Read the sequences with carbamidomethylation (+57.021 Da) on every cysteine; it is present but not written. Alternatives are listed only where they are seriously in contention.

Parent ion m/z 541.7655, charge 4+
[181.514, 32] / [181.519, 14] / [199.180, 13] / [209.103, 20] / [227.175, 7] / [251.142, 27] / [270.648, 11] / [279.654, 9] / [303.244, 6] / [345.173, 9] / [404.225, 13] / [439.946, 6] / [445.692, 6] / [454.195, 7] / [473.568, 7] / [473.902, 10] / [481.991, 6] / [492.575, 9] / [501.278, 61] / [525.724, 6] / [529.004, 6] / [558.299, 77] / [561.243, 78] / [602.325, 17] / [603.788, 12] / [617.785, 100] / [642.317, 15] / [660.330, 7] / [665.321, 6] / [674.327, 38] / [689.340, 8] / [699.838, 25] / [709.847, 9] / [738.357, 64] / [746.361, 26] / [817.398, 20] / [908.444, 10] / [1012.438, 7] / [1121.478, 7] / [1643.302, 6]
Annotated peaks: 404.23 -> y3 +TQR | 501.28 -> y4 +P | 251.14 -> y4^2 | 558.30 -> y5 +G | 279.65 -> y5^2 | 689.34 -> y6 +M | 345.17 -> y6^2 | 746.36 -> y7 +G | 817.40 -> y8 +A | 209.10 -> b2 +AH | 454.20 -> b9^2 | 1121.48 -> b11 +VD | 561.24 -> b11^2 | 617.79 -> b12^2 +I | 674.33 -> b13^2 +I | 709.85 -> b14^2 +A | 473.57 -> b14^3 | 738.36 -> b15^2 +G | 492.58 -> b15^3 | 270.65 -> y5-H2O^2 | 665.32 -> b13-H2O^2 | 199.18 -> internal II-CO | 227.18 -> internal II | 473.90 -> b14^3+i
Best candidate: AHASNMASHVDIIAGMGPTQR
Certainty: 0.99
PTMs: none
Elemental formula: C89H146N30O29S2
Bonds covered: 10 of 20
Protein: Uncharacterized protein (CHLRE_13g587300v5, A0A2K3D0T9)
Location: 76-96
Organism: Chlamydomonas reinhardtii
Neutral mass: 2163.033 Da
Residues the ladder does not order: A1-H2, A3-H9, V10-D11, T19-R21

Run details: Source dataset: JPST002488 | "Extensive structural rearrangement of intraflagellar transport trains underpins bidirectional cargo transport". Species sampled: Chlamydomonas reinhardtii. The sample: strain: CC-4422 (dhc1b-3, mt+); genotype: dhc1b-3 temperature-sensitive dynein-2 heavy chain mutant; material: cilia; treatment: 34 °C for 10 hours, in situ DSSO cross-linking; medium: Tris-acetate-phosphate (TAP); extract: DSSO cross-linked peptides, size exclusion chromatography fraction; fraction: SEC C4. Peptides were produced with trypsin as the protease. MS/MS acquired on Orbitrap Eclipse.